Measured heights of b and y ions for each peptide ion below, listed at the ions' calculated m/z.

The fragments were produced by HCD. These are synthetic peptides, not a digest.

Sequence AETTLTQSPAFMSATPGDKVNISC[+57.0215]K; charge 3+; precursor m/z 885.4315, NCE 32
147.1128 67 y1
201.0870 556 b2
302.1347 198 b3
307.1435 186 y2
394.1755 367 y3
403.1823 159 b4
507.2596 87 y4
516.2664 77 b5
559.2872 224 y10^2
609.8110 57 y11^2
617.3141 49 b6
621.3025 205 y5
688.8456 66 y13^2
720.3709 116 y6
745.3727 27 b7
754.3658 42 y14^2
827.9000 108 y15^2
832.4047 43 b8
848.4658 154 y7
863.4186 47 y16^2
911.9449 472 y17^2
955.4609 269 y18^2
963.4928 41 y8
1019.4902 52 y19^2
1020.5143 96 y9
1070.0140 146 y20^2
1117.5670 999 y10
1126.5562 47 y21^2
1218.6147 297 y11
1289.6519 153 y12
1376.6838 338 y13
1507.7244 157 y14
1654.7927 69 y15
1822.8826 31 y17

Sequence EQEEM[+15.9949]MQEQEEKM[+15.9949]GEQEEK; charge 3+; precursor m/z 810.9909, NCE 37
147.1128 663 y1
258.1085 999 b2
276.1554 656 y2
387.1510 143 b3
405.1980 195 y3
533.2566 414 y4
719.3206 943 y6
866.3560 196 y7
884.8718 333 y14^2
958.3895 140 y15^2
994.4510 201 y8

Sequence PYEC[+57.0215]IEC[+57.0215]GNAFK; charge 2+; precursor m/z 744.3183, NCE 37
147.1128 417 y1
261.1234 999 b2
294.1812 365 y2
365.2183 219 y3
390.1660 579 b3
479.2613 161 y4
536.2827 356 y5
550.1966 418 b4
663.2807 48 b5
696.3134 522 y6
792.3232 101 b6
825.3560 459 y7
938.4400 228 y8
1098.4707 313 y9
1227.5133 210 y10
1390.5767 64 y11

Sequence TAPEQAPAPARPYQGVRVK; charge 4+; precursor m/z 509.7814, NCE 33
147.1128 27 y1
173.0921 136 b2
279.6897 4 y5^2
399.1874 6 b4
424.2508 309 y11^3
425.2507 11 y7^2
473.7771 6 y8^2
480.2808 99 y13^3
503.9598 23 y14^3
527.2460 25 b5
546.6460 7 y15^3
551.8276 10 y9^2
558.3722 56 y5
587.3462 84 y10^2
598.2831 32 b6
622.0111 100 y17^3
635.8726 999 y11^2
671.3911 141 y12^2
719.9175 582 y13^2
755.4361 143 y14^2
819.4653 102 y15^2
883.9866 45 y16^2
946.5469 16 y8